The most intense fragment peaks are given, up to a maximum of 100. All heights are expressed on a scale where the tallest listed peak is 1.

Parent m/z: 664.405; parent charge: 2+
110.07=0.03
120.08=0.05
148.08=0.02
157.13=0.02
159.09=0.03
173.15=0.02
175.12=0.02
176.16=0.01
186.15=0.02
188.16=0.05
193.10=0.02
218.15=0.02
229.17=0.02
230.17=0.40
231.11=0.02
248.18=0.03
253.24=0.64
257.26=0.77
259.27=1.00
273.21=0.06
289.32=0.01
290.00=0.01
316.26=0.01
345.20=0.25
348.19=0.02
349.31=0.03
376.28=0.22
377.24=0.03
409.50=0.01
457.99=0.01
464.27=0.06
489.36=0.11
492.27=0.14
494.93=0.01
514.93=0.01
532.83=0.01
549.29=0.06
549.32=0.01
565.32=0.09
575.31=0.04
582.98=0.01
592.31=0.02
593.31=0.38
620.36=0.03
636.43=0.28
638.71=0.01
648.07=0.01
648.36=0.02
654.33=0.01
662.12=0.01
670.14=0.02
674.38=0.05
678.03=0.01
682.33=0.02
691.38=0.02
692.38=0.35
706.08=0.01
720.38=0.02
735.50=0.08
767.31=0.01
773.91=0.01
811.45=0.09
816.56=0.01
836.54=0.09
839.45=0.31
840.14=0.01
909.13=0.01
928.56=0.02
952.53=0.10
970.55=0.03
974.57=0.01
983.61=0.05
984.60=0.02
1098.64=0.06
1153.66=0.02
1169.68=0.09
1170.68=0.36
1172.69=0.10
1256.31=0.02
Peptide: [TMT6plex]-DFTVFIK[TMT6plex]
Match probability: 0.99
Theoretical neutral mass: 1326.7953 Da; Intensity explained: 44%; Precursor neutral mass: 1326.795 Da; Residues whose order the peaks leave open: none
Identified fragments: cleaved tag = 230.17; b3 = 593.31; b4 = 692.38; b5 = 839.45; y3 = 636.43; b1 = 345.20; y1 = 376.28; b2 = 492.27; y2 = 489.36; b6 = 952.53; a3 = 565.32; a5 = 811.45; y5 = 836.54; y4 = 735.50; a2 = 464.27; y6 = 983.61; imm. F = 120.08; b4-H2O = 674.38; b3-H2O = 575.31; int. FTV = 348.19

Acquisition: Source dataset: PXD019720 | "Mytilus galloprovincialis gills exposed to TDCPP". Sample origin: Mytilus galloprovincialis. Recorded for this sample: run type: fraction series; material: gills; mixed conditions: control, solvent control (acetone) and TDCPP 10 µg/L at 7 and 28 days; extract: high pH reversed-phase peptide fraction; fraction: fraction 7. Protease for the digest: trypsin. Mass spectrometer: LTQ Orbitrap Elite.